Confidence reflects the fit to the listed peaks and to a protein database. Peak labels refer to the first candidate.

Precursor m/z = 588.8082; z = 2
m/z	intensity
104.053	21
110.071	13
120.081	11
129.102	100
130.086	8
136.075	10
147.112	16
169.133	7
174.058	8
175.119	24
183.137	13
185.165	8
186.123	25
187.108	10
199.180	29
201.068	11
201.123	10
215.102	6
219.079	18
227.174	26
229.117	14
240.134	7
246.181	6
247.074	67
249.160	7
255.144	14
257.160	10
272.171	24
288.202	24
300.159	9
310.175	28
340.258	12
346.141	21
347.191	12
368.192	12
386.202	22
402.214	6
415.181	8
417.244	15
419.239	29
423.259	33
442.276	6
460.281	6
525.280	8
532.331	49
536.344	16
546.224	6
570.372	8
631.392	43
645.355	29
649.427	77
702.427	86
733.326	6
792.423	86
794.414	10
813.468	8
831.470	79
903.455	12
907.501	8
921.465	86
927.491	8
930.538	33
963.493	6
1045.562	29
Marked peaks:
- y1, 175.119
- y2, 272.171
- y3, 419.239
- y5, 631.392
- y6, 702.427
- y7, 831.470
- y8, 930.538
- y9, 1045.562
- b2, 247.074
- b3, 346.141
- b5, 546.224
- y2-NH3, 255.144
- y3-NH3, 402.214
- a2, 219.079
- int(DVEA), 415.181
- imm M, 104.053
- imm F, 120.081
Possible identities:
  MDVEAVLFPR, 99%
Modified residues: none
Elemental formula: C53H85N13O15S
Calculated mass: 1175.6009 Da
Precursor error: +0.8 ppm
Share of listed intensity explained: 36%
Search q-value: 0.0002
Source protein: Glucans biosynthesis protein G (opgG, Q9KSG8)
Protein positions: 279-288
Organism: Vibrio cholerae
Observed mass: 1175.602 Da

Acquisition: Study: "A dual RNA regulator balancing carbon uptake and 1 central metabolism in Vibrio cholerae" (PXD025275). Organism of origin: Vibrio cholerae O1 biovar El Tor str. N16961. Sample details: material: cell lysate immunoprecipitate; genotype: wild type with SPA-tagged vcdP over-expression plasmid; treatment: anti-FLAG pull-down; medium: LB; time: mid-log phase. Enzymatic digestion was performed using trypsin. Instrument = Q Exactive Plus; fragmentation = HCD.